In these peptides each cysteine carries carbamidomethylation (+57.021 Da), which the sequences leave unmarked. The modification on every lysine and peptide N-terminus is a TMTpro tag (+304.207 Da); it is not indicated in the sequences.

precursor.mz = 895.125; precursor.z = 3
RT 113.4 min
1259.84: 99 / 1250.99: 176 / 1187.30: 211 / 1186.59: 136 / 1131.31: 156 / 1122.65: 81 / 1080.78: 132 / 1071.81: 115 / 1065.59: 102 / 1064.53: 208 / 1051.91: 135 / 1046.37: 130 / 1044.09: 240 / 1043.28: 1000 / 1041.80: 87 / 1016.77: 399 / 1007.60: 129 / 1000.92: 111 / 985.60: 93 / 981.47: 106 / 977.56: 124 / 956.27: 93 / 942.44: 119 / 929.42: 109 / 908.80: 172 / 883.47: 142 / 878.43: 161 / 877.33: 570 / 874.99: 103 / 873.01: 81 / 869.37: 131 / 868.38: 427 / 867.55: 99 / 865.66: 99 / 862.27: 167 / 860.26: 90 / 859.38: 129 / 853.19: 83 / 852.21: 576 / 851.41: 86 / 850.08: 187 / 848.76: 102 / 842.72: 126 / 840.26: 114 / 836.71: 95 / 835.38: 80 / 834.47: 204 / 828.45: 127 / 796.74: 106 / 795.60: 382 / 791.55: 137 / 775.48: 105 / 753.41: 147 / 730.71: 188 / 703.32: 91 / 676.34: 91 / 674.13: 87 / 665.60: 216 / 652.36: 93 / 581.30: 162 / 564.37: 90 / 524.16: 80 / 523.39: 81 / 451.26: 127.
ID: EIEVDSSPSVLEILDTAGTEQF, probable
Theoretical neutral mass: 2682.3448 Da
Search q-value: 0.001
Measured neutral mass: 2682.353 Da
Termini: one end was not made by the enzyme
Order not fixed by the main ion series: E1-E3, D5-S6, P8-E12, E20-Q21
Explained peaks: 581.30 [y5]; 652.36 [y6]; 676.34 [b3]; 753.41 [y7]; 775.48 [b4]; 795.60 [b12^2]; 852.21 [b13^2]; 868.38 [y8]; 869.37 [y8 isotope]; 908.80 [b14^2]; 977.56 [b6]; 981.47 [y9]; 1016.77 [b16^2]; 1043.28 [b17-18^2]; 1064.53 [b7]; 1065.59 [b7 isotope]; 1080.78 [b18^2]; 1131.31 [b19^2]; 1259.84 [b21^2]

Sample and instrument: This one is from Homo sapiens. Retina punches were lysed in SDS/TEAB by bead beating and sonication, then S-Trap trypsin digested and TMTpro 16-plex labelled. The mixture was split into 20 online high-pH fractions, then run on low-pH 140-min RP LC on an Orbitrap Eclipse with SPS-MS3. Sample conditions: material: retina (macular punch inferior to fovea); mixed in multiplex: post-mortem interval 12 h and 18 h, 7 donors; fraction: high pH fraction 20% acetonitrile. The digestion used trypsin. MS/MS on Orbitrap Eclipse, fragmentation by CID. MS2 resolution: low (0.5 m/z tolerance).